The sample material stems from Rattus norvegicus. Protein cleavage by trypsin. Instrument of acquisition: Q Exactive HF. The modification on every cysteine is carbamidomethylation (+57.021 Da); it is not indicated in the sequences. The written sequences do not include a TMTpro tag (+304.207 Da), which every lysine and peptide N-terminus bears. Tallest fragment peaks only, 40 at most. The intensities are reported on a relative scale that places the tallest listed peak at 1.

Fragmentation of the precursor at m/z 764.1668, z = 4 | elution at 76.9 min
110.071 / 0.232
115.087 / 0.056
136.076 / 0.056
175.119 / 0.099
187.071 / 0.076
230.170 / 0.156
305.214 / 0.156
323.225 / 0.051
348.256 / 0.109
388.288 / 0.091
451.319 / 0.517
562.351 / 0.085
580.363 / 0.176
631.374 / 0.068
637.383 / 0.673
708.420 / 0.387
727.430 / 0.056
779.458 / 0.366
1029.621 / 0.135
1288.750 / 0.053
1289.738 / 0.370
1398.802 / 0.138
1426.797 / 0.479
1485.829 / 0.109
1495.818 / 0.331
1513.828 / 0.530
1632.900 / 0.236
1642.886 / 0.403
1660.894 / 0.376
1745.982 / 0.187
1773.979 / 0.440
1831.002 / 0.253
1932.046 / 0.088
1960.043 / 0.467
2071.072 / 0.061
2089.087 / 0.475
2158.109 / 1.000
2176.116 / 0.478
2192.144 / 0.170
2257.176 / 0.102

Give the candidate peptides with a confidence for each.
EKYPYHSFIGEESVAAGEK
Match confidence: 0.99
Alternatives: none in contention

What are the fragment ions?
110.071,immonium H
136.076,immonium Y
187.071,internal-GE
305.214,tag ion
451.319,y1
562.351,y2-H2O
580.363,y2
637.383,y3
708.420,y4
779.458,y5
1029.621,b3
1289.738,b5
1398.802,a6
1426.797,b6
1485.829,a7
1495.818,b7-H2O
1513.828,b7
1632.900,a8
1642.886,b8-H2O
1660.894,b8
1745.982,a9
1773.979,b9
1831.002,b10
1932.046,a11
1960.043,b11
2071.072,b12-H2O
2089.087,b12
2158.109,b13-H2O
2176.116,b13
2257.176,b14-H2O

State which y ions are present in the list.
y1, y2, y3, y4 and y5.

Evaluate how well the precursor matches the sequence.
Calculated m/z: 764.1655; error: +1.8 ppm.

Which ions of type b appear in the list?
b3, b5, b6, b7, b8, b9, b10, b11, b12 and b13.

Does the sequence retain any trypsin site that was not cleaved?
n = 1; after K2.